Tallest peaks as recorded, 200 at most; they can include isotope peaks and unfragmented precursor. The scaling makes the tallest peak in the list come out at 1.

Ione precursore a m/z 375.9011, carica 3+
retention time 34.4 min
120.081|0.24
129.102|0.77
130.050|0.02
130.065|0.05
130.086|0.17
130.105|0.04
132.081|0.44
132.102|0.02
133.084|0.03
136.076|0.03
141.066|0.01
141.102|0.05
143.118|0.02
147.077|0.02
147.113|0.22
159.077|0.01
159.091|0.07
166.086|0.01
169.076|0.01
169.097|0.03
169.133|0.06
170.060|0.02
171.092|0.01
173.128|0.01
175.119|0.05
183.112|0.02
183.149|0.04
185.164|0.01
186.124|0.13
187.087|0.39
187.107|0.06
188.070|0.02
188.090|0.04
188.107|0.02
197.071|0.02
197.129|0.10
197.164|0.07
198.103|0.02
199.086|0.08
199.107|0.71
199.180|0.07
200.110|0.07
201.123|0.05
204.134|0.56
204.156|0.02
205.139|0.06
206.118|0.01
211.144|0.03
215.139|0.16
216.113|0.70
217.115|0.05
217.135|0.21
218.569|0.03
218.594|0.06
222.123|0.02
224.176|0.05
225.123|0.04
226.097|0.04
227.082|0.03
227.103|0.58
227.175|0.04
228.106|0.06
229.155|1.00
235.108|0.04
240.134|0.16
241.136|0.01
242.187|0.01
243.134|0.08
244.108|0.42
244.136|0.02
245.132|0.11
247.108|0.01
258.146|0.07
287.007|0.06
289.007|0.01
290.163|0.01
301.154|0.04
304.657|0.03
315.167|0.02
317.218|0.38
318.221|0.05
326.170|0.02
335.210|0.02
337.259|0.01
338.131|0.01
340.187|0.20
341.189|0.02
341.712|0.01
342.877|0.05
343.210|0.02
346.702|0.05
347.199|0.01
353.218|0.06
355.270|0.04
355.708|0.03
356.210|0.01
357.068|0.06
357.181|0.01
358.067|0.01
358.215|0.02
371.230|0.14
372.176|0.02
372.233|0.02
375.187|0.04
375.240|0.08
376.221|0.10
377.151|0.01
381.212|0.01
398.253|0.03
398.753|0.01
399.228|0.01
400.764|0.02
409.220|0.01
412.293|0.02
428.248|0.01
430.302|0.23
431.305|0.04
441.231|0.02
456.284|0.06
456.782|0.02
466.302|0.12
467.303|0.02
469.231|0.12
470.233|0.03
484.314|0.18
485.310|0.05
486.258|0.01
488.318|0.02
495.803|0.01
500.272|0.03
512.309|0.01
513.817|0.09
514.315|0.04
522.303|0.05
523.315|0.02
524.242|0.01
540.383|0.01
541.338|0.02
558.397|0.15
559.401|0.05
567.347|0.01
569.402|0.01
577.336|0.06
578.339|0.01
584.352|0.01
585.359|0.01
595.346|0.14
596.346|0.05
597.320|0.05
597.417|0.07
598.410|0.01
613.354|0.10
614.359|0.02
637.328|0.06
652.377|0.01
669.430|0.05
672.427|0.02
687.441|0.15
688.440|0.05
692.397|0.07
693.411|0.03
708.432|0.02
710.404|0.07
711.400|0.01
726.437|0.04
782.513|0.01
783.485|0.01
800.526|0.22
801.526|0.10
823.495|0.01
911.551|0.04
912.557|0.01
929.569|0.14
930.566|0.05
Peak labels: y1 = 147.113; y2 = 204.134; y3 = 317.218; y4 = 430.302; y5 = 558.397; y6 = 687.441; y7 = 800.526; y7^2 = 400.764; y8 = 929.569; y9^2 = 513.817; y9^3 = 342.877; b2 = 197.129; b3 = 326.170; y1-H2O = 129.102; y1-NH3 = 130.086; y2-H2O = 186.124; y2-NH3 = 187.107; y4-H2O = 412.293; y6-H2O = 669.430; y7-H2O = 782.513; y8-H2O = 911.551; y8-H2O^2 = 456.284; b6-NH3^2 = 340.187; a2 = 169.133; internal-LEK-H2O = 353.218; internal-KLL = 355.270; internal-LEK = 371.230; internal-ELE = 372.176; internal-PELE = 469.231; internal-LEKL = 484.314; internal-ELEK = 500.272; internal-PELEK = 597.320; internal-PELEKL = 710.404; y2 iso1 = 205.139; y3 iso1 = 318.221; y9^3 iso1 = 343.210; internal-LEK iso1 = 372.233; y4 iso1 = 431.305; y8-H2O^2 iso1 = 456.782; internal-PELE iso1 = 470.233; y9^2 iso1 = 514.315; y5 iso1 = 559.401; y6 iso1 = 688.440; y7 iso1 = 801.526; y8-H2O iso1 = 912.557; y8 iso1 = 930.566
Match: VPELEKLLGK - 99%
Modified residues: none; Chemical formula: C52H92N12O15; Explained intensity: 37%; Cleavages seen: 9 of 9; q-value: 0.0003; Peptide ends: one end was not made by the enzyme; Residues the ladder does not order: none

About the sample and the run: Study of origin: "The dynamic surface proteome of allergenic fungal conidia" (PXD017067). The sample: organism: Alternaria alternata; material: resting conidia. Protein digestion was performed with trypsin. The measurements were made on Q Exactive.